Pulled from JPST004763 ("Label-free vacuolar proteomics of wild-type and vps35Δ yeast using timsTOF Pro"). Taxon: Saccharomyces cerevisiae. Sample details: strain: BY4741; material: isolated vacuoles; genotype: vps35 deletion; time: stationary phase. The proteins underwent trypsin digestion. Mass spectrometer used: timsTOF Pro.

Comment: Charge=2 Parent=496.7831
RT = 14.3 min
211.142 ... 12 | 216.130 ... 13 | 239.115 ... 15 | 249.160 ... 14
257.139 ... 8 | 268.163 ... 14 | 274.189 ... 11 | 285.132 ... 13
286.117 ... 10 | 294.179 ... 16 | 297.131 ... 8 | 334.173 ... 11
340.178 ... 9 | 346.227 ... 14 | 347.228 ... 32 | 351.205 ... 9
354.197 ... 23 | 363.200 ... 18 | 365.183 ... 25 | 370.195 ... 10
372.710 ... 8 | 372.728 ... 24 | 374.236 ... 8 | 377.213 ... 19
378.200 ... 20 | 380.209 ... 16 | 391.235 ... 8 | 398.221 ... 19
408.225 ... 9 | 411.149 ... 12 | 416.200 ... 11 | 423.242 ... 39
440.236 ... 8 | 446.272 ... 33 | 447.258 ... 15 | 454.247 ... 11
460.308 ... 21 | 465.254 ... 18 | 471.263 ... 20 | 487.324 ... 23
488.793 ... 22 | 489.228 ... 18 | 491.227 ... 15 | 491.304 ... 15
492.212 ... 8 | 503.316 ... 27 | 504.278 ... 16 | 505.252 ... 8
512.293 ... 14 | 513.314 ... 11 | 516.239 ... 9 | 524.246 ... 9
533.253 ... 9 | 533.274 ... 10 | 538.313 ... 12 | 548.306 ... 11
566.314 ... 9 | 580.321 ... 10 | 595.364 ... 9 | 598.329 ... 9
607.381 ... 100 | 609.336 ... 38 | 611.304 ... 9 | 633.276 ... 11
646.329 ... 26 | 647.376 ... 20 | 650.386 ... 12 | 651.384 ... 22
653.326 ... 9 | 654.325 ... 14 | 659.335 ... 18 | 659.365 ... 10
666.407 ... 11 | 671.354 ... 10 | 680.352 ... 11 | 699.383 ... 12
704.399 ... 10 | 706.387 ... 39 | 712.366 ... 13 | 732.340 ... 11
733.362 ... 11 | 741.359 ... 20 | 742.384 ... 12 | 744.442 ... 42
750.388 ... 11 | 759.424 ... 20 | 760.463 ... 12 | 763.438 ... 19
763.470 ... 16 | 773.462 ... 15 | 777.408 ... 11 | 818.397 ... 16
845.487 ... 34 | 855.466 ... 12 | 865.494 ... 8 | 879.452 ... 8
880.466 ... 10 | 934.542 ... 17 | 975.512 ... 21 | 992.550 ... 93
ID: FTHFILSK (confidence 99%)
Calculated monoisotopic mass: 991.5491 Da
Bonds covered: 6 of 7
Protein match: Putative oxidoreductase TDA3 (TDA3, P38758)
Position in protein: 258-265
Organism: Saccharomyces cerevisiae
Precursor neutral mass: 991.552 Da
Residues whose order the peaks leave open: S7-K8
Peak identities: 347.23 is y3, 372.73 is y6++, 380.21 is b6++, 398.22 is int HFI, 423.24 is y7++, 460.31 is y4, 505.25 is a4, 533.25 is b4, 607.38 is y5, 646.33 is b5, 744.44 is y6, 759.42 is b6, 845.49 is y7, 992.55 is precursor